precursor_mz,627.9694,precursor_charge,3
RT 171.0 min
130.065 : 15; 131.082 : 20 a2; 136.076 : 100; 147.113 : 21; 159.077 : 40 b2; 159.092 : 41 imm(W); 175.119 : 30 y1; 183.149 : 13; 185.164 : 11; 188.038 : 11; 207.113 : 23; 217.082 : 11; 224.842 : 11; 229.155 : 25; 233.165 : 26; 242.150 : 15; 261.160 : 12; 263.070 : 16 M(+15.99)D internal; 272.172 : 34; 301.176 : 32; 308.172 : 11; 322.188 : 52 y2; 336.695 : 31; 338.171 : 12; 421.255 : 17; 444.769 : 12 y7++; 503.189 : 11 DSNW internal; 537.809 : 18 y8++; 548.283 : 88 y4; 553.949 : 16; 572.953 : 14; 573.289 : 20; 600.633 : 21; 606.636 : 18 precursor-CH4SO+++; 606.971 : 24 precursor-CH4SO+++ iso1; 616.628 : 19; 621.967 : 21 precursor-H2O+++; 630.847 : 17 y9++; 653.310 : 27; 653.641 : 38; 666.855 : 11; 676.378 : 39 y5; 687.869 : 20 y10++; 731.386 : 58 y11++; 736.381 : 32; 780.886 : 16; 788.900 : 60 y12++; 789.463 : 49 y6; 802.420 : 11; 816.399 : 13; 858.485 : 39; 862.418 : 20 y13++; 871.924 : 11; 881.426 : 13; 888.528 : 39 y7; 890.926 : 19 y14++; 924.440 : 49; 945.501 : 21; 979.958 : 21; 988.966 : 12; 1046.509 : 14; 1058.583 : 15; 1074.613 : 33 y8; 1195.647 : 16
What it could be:
* TGM(+15.99)DSNWWVIKPEFR | very high, 99%
Formula: C86H124N22O24S; Matched intensity: 46%; Bond coverage: 13 of 14; Residues the ladder does not order: P12-E13

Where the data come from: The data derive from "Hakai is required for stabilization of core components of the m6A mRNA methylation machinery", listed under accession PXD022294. The sample comes from Drosophila melanogaster. Conditions of this sample: strain: S2R+; material: cells; genotype: control knockdown (lacZ dsRNA). Protein cleavage by trypsin. Fragmentation was carried out by HCD, with Q Exactive Plus as the instrument.